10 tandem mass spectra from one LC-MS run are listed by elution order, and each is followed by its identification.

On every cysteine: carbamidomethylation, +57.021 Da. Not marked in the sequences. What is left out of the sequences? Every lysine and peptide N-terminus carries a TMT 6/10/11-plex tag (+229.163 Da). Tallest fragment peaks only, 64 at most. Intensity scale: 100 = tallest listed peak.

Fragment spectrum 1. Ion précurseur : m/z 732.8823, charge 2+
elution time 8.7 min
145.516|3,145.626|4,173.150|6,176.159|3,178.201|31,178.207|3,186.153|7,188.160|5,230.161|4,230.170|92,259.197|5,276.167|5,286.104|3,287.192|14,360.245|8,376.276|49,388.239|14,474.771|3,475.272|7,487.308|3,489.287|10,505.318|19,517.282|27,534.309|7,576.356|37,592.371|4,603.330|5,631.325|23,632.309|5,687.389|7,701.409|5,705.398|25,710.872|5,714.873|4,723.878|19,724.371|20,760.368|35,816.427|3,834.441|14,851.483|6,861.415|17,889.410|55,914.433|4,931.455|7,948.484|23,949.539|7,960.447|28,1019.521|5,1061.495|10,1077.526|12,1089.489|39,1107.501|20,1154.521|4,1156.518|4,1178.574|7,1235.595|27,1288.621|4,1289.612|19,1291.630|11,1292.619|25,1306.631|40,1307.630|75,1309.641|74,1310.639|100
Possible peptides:
1. GTENEEAEK 99%
Error: -0.6 ppm | Protein match: Cytosolic phospholipase A2 (Pla2g4a, P47713) | Order taken from the database: none
What each peak is:
145.516|3 (?),145.626|4 (?),173.150|6 (?),176.159|3 (?),178.201|31 (?),178.207|3 (?),186.153|7 (?),188.160|5 (?),230.161|4 (?),230.170|92 (cleaved tag),259.197|5 (a1),276.167|5 (?),286.104|3 (?),287.192|14 (b1),360.245|8 (a2),376.276|49 (y1),388.239|14 (b2),474.771|3 (?),475.272|7 (?),487.308|3 (y2-H2O),489.287|10 (a3),505.318|19 (y2),517.282|27 (b3),534.309|7 (?),576.356|37 (y3),592.371|4 (?),603.330|5 (a4),631.325|23 (b4),632.309|5 (?),687.389|7 (y4-H2O),701.409|5 (?),705.398|25 (y4),710.872|5 (?),714.873|4 (?),723.878|19 (precursor-H2O++),724.371|20 (precursor-NH3++),760.368|35 (b5),816.427|3 (y5-H2O),834.441|14 (y5),851.483|6 (?),861.415|17 (a6),889.410|55 (b6),914.433|4 (?),931.455|7 (y6-NH3),948.484|23 (y6),949.539|7 (?),960.447|28 (b7),1019.521|5 (?),1061.495|10 (a8),1077.526|12 (y7),1089.489|39 (b8),1107.501|20 (?),1154.521|4 (?),1156.518|4 (?),1178.574|7 (y8),1235.595|27 (?),1288.621|4 (?),1289.612|19 (?),1291.630|11 (?),1292.619|25 (?),1306.631|40 (?),1307.630|75 (?),1309.641|74 (?),1310.639|100 (?)

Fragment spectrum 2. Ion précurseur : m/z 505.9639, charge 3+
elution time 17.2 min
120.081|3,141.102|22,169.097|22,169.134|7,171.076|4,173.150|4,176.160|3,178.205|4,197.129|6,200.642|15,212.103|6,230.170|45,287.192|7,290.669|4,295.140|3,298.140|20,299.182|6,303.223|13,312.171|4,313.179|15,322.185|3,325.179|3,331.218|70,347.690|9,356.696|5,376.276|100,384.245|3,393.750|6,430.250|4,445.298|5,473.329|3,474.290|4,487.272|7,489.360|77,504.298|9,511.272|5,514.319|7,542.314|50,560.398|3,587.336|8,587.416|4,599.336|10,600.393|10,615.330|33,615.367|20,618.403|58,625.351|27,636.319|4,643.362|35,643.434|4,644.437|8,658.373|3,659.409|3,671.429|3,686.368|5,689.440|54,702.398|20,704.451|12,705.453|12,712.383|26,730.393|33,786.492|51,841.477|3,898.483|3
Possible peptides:
1. TPNTSPAELK 99%
Error: -0.7 ppm | Protein match: Vitamin D-binding protein (Gc, P21614) | Order taken from the database: P2-N3
What each peak is:
120.081|3 (?),141.102|22 (internal PA-CO),169.097|22 (internal PA),169.134|7 (?),171.076|4 (?),173.150|4 (?),176.160|3 (?),178.205|4 (?),197.129|6 (?),200.642|15 (?),212.103|6 (internal PN),230.170|45 (cleaved tag),287.192|7 (?),290.669|4 (?),295.140|3 (?),298.140|20 (internal PAE),299.182|6 (?),303.223|13 (a1),312.171|4 (?),313.179|15 (?),322.185|3 (?),325.179|3 (?),331.218|70 (b1),347.690|9 (?),356.696|5 (?),376.276|100 (y1),384.245|3 (?),393.750|6 (y5++),430.250|4 (?),445.298|5 (?),473.329|3 (?),474.290|4 (?),487.272|7 (?),489.360|77 (y2),504.298|9 (?),511.272|5 (?),514.319|7 (a3),542.314|50 (b3),560.398|3 (?),587.336|8 (?),587.416|4 (?),599.336|10 (?),600.393|10 (y3-H2O),615.330|33 (?),615.367|20 (a4),618.403|58 (y3),625.351|27 (b4-H2O),636.319|4 (?),643.362|35 (b4),643.434|4 (?),644.437|8 (?),658.373|3 (?),659.409|3 (?),671.429|3 (y4-H2O),686.368|5 (?),689.440|54 (y4),702.398|20 (a5),704.451|12 (?),705.453|12 (?),712.383|26 (b5-H2O),730.393|33 (b5),786.492|51 (y5),841.477|3 (?),898.483|3 (b7)

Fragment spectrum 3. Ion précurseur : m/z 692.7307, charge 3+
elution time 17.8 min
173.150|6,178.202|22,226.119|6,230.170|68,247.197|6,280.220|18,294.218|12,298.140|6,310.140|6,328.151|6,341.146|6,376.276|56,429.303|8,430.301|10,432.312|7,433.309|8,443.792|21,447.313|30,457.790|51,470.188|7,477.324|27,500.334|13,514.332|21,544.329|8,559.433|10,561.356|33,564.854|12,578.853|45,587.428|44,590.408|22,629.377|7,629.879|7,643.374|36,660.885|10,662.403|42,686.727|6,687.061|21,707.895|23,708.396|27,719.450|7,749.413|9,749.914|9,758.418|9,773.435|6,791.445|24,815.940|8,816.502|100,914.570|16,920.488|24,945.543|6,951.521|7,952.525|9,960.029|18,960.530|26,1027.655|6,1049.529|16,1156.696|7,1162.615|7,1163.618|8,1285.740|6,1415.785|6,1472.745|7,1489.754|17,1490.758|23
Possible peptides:
1. KPTELEEETNAK 99%
Error: -0.8 ppm | Protein match: Golgb1 protein (Golgb1, B2RWW2) | Order taken from the database: P2-E4
What each peak is:
173.150|6 (?),178.202|22 (?),226.119|6 (?),230.170|68 (cleaved tag),247.197|6 (?),280.220|18 (?),294.218|12 (b1++),298.140|6 (?),310.140|6 (internal PTE-H2O),328.151|6 (internal PTE),341.146|6 (?),376.276|56 (y1),429.303|8 (y2-H2O),430.301|10 (?),432.312|7 (?),433.309|8 (?),443.792|21 (?),447.313|30 (y2),457.790|51 (b4++),470.188|7 (?),477.324|27 (?),500.334|13 (?),514.332|21 (b5++),544.329|8 (y3-NH3),559.433|10 (a1),561.356|33 (y3),564.854|12 (?),578.853|45 (b6++),587.428|44 (b1),590.408|22 (?),629.377|7 (?),629.879|7 (?),643.374|36 (b7++),660.885|10 (?),662.403|42 (y4),686.727|6 (precursor-H2O+++),687.061|21 (precursor-NH3+++),707.895|23 (b8++),708.396|27 (b8++ isotope),719.450|7 (?),749.413|9 (b9-H2O++),749.914|9 (b9-H2O++ isotope),758.418|9 (b9++),773.435|6 (y5-H2O),791.445|24 (y5),815.940|8 (?),816.502|100 (?),914.570|16 (b4),920.488|24 (y6),945.543|6 (?),951.521|7 (?),952.525|9 (?),960.029|18 (?),960.530|26 (?),1027.655|6 (b5),1049.529|16 (y7),1156.696|7 (b6),1162.615|7 (y8),1163.618|8 (y8 isotope),1285.740|6 (b7),1415.785|6 (?),1472.745|7 (y11-NH3),1489.754|17 (y11),1490.758|23 (y11 isotope)

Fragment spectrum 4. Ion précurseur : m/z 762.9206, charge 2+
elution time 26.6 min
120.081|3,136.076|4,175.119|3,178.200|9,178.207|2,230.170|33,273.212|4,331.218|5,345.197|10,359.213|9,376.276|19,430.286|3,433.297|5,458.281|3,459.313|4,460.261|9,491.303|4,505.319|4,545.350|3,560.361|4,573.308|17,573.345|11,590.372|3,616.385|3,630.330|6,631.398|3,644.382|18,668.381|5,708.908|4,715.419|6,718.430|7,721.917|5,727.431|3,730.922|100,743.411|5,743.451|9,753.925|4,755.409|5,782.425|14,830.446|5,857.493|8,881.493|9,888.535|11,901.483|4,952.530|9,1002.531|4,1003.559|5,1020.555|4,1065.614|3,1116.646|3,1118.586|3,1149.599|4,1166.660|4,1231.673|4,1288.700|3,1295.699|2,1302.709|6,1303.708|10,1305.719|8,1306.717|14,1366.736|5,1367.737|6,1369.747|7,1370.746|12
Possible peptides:
1. DIDGLSATM[Oxidation]K 99%
Error: -0.3 ppm | Protein match: Mitochondrial potassium channel (Ccdc51, Q3URS9) | Order taken from the database: none
What each peak is:
120.081|3 (?),136.076|4 (?),175.119|3 (?),178.200|9 (?),178.207|2 (?),230.170|33 (cleaved tag),273.212|4 (?),331.218|5 (?),345.197|10 (b1),359.213|9 (?),376.276|19 (y1),430.286|3 (a2),433.297|5 (?),458.281|3 (b2),459.313|4 (y2-CH4SO),460.261|9 (?),491.303|4 (?),505.319|4 (?),545.350|3 (?),560.361|4 (y3-CH4SO),573.308|17 (b3),573.345|11 (?),590.372|3 (?),616.385|3 (?),630.330|6 (b4),631.398|3 (y4-CH4SO),644.382|18 (?),668.381|5 (?),708.908|4 (?),715.419|6 (a5),718.430|7 (y5-CH4SO),721.917|5 (?),727.431|3 (?),730.922|100 (precursor-CH4SO++),743.411|5 (b5),743.451|9 (?),753.925|4 (?),755.409|5 (?),782.425|14 (y5),830.446|5 (b6),857.493|8 (?),881.493|9 (?),888.535|11 (y7-CH4SO),901.483|4 (b7),952.530|9 (y7),1002.531|4 (b8),1003.559|5 (y8-CH4SO),1020.555|4 (?),1065.614|3 (?),1116.646|3 (y9-CH4SO),1118.586|3 (?),1149.599|4 (?),1166.660|4 (?),1231.673|4 (?),1288.700|3 (?),1295.699|2 (?),1302.709|6 (?),1303.708|10 (?),1305.719|8 (?),1306.717|14 (?),1366.736|5 (?),1367.737|6 (?),1369.747|7 (?),1370.746|12 (?)
Probably co-isolated: ETLAVNYEK/2 at m/z 762.94, with 460.261 b2 | 505.319 y2 | 573.345 b3 | 644.382 b4 | 668.381 y3 | 743.451 b5 | 857.493 b6 | 881.493 y5 | 1020.555 b7 | 1065.614 y7 | 1149.599 b8 | 1166.660 y8

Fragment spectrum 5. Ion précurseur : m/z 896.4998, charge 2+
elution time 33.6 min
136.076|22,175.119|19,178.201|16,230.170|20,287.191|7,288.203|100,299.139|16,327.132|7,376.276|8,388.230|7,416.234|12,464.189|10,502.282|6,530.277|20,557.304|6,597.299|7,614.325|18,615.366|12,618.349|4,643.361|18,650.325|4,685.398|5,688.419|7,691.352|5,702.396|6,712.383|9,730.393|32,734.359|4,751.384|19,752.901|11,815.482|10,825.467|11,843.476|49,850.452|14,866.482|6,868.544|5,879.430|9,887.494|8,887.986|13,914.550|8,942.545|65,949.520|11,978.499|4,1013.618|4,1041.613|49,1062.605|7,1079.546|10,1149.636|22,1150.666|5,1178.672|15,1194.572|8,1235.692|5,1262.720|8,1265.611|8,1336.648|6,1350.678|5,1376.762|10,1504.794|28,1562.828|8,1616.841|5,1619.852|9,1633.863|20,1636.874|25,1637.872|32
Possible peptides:
1. GENLSLVVHGPGDIR 99%
Error: +0.5 ppm | Order taken from the database: P11-D13
What each peak is:
136.076|22 (?),175.119|19 (y1),178.201|16 (?),230.170|20 (cleaved tag),287.191|7 (b1),288.203|100 (y2),299.139|16 (?),327.132|7 (internal GPGD),376.276|8 (?),388.230|7 (?),416.234|12 (b2),464.189|10 (?),502.282|6 (a3),530.277|20 (b3),557.304|6 (y5),597.299|7 (y6-NH3),614.325|18 (y6),615.366|12 (a4),618.349|4 (b10++),643.361|18 (b4),650.325|4 (?),685.398|5 (?),688.419|7 (?),691.352|5 (?),702.396|6 (a5),712.383|9 (b5-H2O),730.393|32 (b5),734.359|4 (y7-NH3),751.384|19 (y7),752.901|11 (b13++),815.482|10 (a6),825.467|11 (b6-H2O),843.476|49 (b6),850.452|14 (y8),866.482|6 (?),868.544|5 (?),879.430|9 (?),887.494|8 (precursor-H2O++),887.986|13 (precursor-NH3++),914.550|8 (a7),942.545|65 (b7),949.520|11 (y9),978.499|4 (?),1013.618|4 (a8),1041.613|49 (b8),1062.605|7 (y10),1079.546|10 (?),1149.636|22 (y11),1150.666|5 (?),1178.672|15 (b9),1194.572|8 (?),1235.692|5 (b10),1262.720|8 (y12),1265.611|8 (?),1336.648|6 (?),1350.678|5 (?),1376.762|10 (y13),1504.794|28 (b13),1562.828|8 (?),1616.841|5 (?),1619.852|9 (?),1633.863|20 (?),1636.874|25 (?),1637.872|32 (?)

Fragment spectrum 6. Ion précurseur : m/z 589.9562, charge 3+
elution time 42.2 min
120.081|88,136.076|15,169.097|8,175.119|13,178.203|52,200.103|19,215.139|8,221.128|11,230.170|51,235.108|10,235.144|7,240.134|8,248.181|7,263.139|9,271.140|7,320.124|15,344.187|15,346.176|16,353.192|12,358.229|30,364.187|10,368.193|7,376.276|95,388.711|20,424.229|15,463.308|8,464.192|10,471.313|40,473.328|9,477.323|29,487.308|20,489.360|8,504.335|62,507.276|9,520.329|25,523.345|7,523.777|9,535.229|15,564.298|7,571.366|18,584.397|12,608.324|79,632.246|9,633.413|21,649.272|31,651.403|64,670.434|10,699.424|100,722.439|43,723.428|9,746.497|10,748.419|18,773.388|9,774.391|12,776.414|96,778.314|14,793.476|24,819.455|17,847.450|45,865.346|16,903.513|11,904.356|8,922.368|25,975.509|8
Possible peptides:
1. QLLDFGSENACER 99%
Error: +0.4 ppm | Protein match: [Pyruvate dehydrogenase (acetyl-transferring)] kinase isozyme 4, mitochondrial (Pdk4, O70571) | Order taken from the database: C11-E12
What each peak is:
120.081|88 (immonium F),136.076|15 (?),169.097|8 (?),175.119|13 (y1),178.203|52 (?),200.103|19 (?),215.139|8 (?),221.128|11 (?),230.170|51 (cleaved tag),235.108|10 (?),235.144|7 (?),240.134|8 (?),248.181|7 (?),263.139|9 (?),271.140|7 (?),320.124|15 (internal DFG),344.187|15 (?),346.176|16 (?),353.192|12 (?),358.229|30 (b1),364.187|10 (?),368.193|7 (?),376.276|95 (?),388.711|20 (?),424.229|15 (?),463.308|8 (?),464.192|10 (y3),471.313|40 (b2),473.328|9 (?),477.323|29 (?),487.308|20 (?),489.360|8 (?),504.335|62 (?),507.276|9 (?),520.329|25 (?),523.345|7 (?),523.777|9 (?),535.229|15 (y4),564.298|7 (?),571.366|18 (?),584.397|12 (b3),608.324|79 (?),632.246|9 (y5-NH3),633.413|21 (?),649.272|31 (y5),651.403|64 (?),670.434|10 (?),699.424|100 (b4),722.439|43 (?),723.428|9 (?),746.497|10 (?),748.419|18 (?),773.388|9 (?),774.391|12 (?),776.414|96 (?),778.314|14 (y6),793.476|24 (?),819.455|17 (?),847.450|45 (?),865.346|16 (y7),903.513|11 (b6),904.356|8 (y8-H2O),922.368|25 (y8),975.509|8 (?)

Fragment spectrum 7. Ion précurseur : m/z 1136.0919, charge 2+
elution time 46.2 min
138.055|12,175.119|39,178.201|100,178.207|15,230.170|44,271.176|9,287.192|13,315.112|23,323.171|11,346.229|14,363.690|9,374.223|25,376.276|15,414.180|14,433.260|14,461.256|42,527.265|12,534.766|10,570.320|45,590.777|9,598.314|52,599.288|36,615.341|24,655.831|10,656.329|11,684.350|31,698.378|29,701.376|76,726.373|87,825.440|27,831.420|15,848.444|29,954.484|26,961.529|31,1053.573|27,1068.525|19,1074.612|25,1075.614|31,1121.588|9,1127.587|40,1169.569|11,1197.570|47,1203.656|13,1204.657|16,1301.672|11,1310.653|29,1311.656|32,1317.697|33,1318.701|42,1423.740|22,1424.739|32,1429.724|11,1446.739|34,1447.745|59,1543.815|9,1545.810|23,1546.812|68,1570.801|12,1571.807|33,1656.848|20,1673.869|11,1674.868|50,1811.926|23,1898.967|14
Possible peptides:
1. GSSHQVENEILFPGCVLR 99%
Error: +0.5 ppm | Protein match: SEC14-like protein 4 (Sec14l4, Q8R0F9) | Order taken from the database: P13-L17
What each peak is:
138.055|12 (?),175.119|39 (y1),178.201|100 (?),178.207|15 (?),230.170|44 (cleaved tag),271.176|9 (y2-NH3),287.192|13 (b1),315.112|23 (internal PGC),323.171|11 (?),346.229|14 (a2),363.690|9 (?),374.223|25 (b2),376.276|15 (?),414.180|14 (internal PGCV),433.260|14 (a3),461.256|42 (b3),527.265|12 (internal PGCVL),534.766|10 (?),570.320|45 (a4),590.777|9 (b9-NH3++),598.314|52 (b4),599.288|36 (b9++),615.341|24 (?),655.831|10 (b10++),656.329|11 (b10++ isotope),684.350|31 (y6-NH3),698.378|29 (a5),701.376|76 (y6),726.373|87 (b5),825.440|27 (b6),831.420|15 (y7-NH3),848.444|29 (y7),954.484|26 (b7),961.529|31 (y8),1053.573|27 (?),1068.525|19 (b8),1074.612|25 (y9),1075.614|31 (y9 isotope),1121.588|9 (?),1127.587|40 (precursor-NH3++),1169.569|11 (a9),1197.570|47 (b9),1203.656|13 (y10),1204.657|16 (y10 isotope),1301.672|11 (?),1310.653|29 (b10),1311.656|32 (b10 isotope),1317.697|33 (y11),1318.701|42 (y11 isotope),1423.740|22 (b11),1424.739|32 (b11 isotope),1429.724|11 (y12-NH3),1446.739|34 (y12),1447.745|59 (y12 isotope),1543.815|9 (?),1545.810|23 (y13),1546.812|68 (?),1570.801|12 (b12),1571.807|33 (?),1656.848|20 (y14-NH3),1673.869|11 (y14),1674.868|50 (?),1811.926|23 (?),1898.967|14 (?)

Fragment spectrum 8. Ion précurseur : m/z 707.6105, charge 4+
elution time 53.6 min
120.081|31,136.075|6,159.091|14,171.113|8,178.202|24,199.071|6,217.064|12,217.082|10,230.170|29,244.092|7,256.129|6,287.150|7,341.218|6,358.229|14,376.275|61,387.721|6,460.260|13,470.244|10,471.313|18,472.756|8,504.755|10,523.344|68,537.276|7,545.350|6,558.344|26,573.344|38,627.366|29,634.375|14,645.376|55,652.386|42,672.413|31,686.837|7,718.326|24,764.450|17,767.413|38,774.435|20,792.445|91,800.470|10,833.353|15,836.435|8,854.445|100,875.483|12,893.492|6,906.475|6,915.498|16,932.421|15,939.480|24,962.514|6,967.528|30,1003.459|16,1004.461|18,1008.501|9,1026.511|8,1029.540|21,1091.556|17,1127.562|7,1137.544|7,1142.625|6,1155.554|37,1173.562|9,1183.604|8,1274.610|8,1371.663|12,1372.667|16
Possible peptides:
1. ETLVQDNIQWPTGLAVDYHNER 99%
Error: -0.4 ppm | Protein match: Prolow-density lipoprotein receptor-related protein 1 (Lrp1, Q91ZX7) | Order taken from the database: E1-T2, Q9-W10, G13-L14, Y18-R22
What each peak is:
120.081|31 (?),136.075|6 (immonium Y),159.091|14 (immonium W),171.113|8 (?),178.202|24 (?),199.071|6 (?),217.064|12 (?),217.082|10 (?),230.170|29 (cleaved tag),244.092|7 (?),256.129|6 (internal PTG),287.150|7 (?),341.218|6 (internal LVQ),358.229|14 (?),376.275|61 (?),387.721|6 (?),460.260|13 (b2),470.244|10 (?),471.313|18 (?),472.756|8 (?),504.755|10 (?),523.344|68 (?),537.276|7 (?),545.350|6 (a3),558.344|26 (?),573.344|38 (b3),627.366|29 (?),634.375|14 (?),645.376|55 (?),652.386|42 (?),672.413|31 (b4),686.837|7 (?),718.326|24 (y5),764.450|17 (?),767.413|38 (?),774.435|20 (?),792.445|91 (?),800.470|10 (b5),833.353|15 (y6),836.435|8 (?),854.445|100 (?),875.483|12 (?),893.492|6 (?),906.475|6 (?),915.498|16 (b6),932.421|15 (y7),939.480|24 (?),962.514|6 (?),967.528|30 (?),1003.459|16 (y8),1004.461|18 (y8 isotope),1008.501|9 (?),1026.511|8 (?),1029.540|21 (b7),1091.556|17 (?),1127.562|7 (?),1137.544|7 (?),1142.625|6 (b8),1155.554|37 (y10-H2O),1173.562|9 (y10),1183.604|8 (?),1274.610|8 (y11),1371.663|12 (y12),1372.667|16 (y12 isotope)

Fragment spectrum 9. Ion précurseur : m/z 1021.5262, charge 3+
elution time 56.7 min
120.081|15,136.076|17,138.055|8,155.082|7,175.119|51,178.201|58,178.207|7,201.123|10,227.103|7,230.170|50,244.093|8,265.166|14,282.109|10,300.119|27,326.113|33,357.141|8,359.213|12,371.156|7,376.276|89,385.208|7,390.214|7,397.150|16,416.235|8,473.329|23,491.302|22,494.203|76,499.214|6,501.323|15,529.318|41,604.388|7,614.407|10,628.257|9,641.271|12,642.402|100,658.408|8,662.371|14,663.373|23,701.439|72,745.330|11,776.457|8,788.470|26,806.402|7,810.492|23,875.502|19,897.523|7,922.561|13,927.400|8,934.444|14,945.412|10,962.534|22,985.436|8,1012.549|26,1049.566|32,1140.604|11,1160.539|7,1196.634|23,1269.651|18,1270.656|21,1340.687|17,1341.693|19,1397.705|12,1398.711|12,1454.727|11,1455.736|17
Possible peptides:
1. EGLLPASDQEAGGPSDIFSSSSPLDK 99%
Error: +2.3 ppm | Protein match: WASH complex subunit 2 (Washc2, Q6PGL7) | Order taken from the database: P5-A6, P14-I17
What each peak is:
120.081|15 (immonium F),136.076|17 (?),138.055|8 (?),155.082|7 (internal GP),175.119|51 (?),178.201|58 (?),178.207|7 (?),201.123|10 (?),227.103|7 (?),230.170|50 (cleaved tag),244.093|8 (internal DQ),265.166|14 (?),282.109|10 (internal PSD-H2O),300.119|27 (internal PSD),326.113|33 (?),357.141|8 (internal GPSD),359.213|12 (b1),371.156|7 (internal PASD),376.276|89 (y1),385.208|7 (internal SSPL),390.214|7 (?),397.150|16 (?),416.235|8 (b2),473.329|23 (?),491.302|22 (y2),494.203|76 (?),499.214|6 (internal PASDQ),501.323|15 (a3),529.318|41 (b3),604.388|7 (y3),614.407|10 (a4),628.257|9 (internal PASDQE),641.271|12 (?),642.402|100 (b4),658.408|8 (?),662.371|14 (?),663.373|23 (?),701.439|72 (y4),745.330|11 (?),776.457|8 (?),788.470|26 (y5),806.402|7 (?),810.492|23 (b6),875.502|19 (y6),897.523|7 (b7),922.561|13 (?),927.400|8 (?),934.444|14 (?),945.412|10 (?),962.534|22 (y7),985.436|8 (?),1012.549|26 (b8),1049.566|32 (y8),1140.604|11 (b9),1160.539|7 (?),1196.634|23 (y9),1269.651|18 (b10),1270.656|21 (b10 isotope),1340.687|17 (b11),1341.693|19 (b11 isotope),1397.705|12 (b12),1398.711|12 (b12 isotope),1454.727|11 (b13),1455.736|17 (b13 isotope)

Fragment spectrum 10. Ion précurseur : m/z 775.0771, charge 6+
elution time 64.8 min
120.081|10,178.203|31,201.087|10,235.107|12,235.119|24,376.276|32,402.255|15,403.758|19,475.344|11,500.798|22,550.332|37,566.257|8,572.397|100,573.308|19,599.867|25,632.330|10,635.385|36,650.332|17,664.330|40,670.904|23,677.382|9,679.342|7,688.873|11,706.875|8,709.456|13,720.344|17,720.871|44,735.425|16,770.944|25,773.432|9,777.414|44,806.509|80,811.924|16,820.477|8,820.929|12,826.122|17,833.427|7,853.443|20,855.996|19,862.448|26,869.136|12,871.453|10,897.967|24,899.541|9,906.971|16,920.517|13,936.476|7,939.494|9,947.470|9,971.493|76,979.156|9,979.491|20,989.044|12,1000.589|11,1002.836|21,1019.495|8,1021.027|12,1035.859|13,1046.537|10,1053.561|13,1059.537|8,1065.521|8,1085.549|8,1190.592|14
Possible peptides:
1. IDDM[Oxidation]LNVSGHLLSTAEVESALVEHEAVAEAAVVGHPHPVK 99%
Error: -1.6 ppm | Order taken from the database: I1-D3, S8-G9, S19-A20, L21-V22, G34-H35
What each peak is:
120.081|10 (?),178.203|31 (?),201.087|10 (internal AE),235.107|12 (?),235.119|24 (internal HP),376.276|32 (y1),402.255|15 (?),403.758|19 (y5++),475.344|11 (y2),500.798|22 (y7++),550.332|37 (y8++),566.257|8 (?),572.397|100 (y3),573.308|19 (b3),599.867|25 (y9++),632.330|10 (?),635.385|36 (y10++),650.332|17 (?),664.330|40 (b10++),670.904|23 (y11++),677.382|9 (?),679.342|7 (?),688.873|11 (?),706.875|8 (?),709.456|13 (y4),720.344|17 (b4),720.871|44 (b11++),735.425|16 (y12++),770.944|25 (y13++),773.432|9 (y20+++),777.414|44 (b12++),806.509|80 (y5),811.924|16 (b13-H2O++),820.477|8 (y14++),820.929|12 (b13++),826.122|17 (y22+++),833.427|7 (b5),853.443|20 (?),855.996|19 (y15++),862.448|26 (b14-H2O++),869.136|12 (y23+++),871.453|10 (b14++),897.967|24 (b15-H2O++),899.541|9 (?),906.971|16 (b15++),920.517|13 (y16++),936.476|7 (?),939.494|9 (?),947.470|9 (b6),971.493|76 (b16++),979.156|9 (b25+++),979.491|20 (b25+++ isotope),989.044|12 (y17++),1000.589|11 (y7),1002.836|21 (b26+++),1019.495|8 (?),1021.027|12 (b17++),1035.859|13 (b27+++),1046.537|10 (b7),1053.561|13 (y18++),1059.537|8 (b28+++),1065.521|8 (?),1085.549|8 (b18++),1190.592|14 (b9)

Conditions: The sample comes from Mus musculus. Experimental condition: run type: fraction series; material: liver; genotype: Hlcs floxed; time: 24 h fasted; tmt mix: eGFP-injected control and iCre-injected Hlcs liver knockout; fraction: 1. Proteins were proteolysed with trypsin. Instrument and fragmentation method: Orbitrap Fusion Lumos, HCD.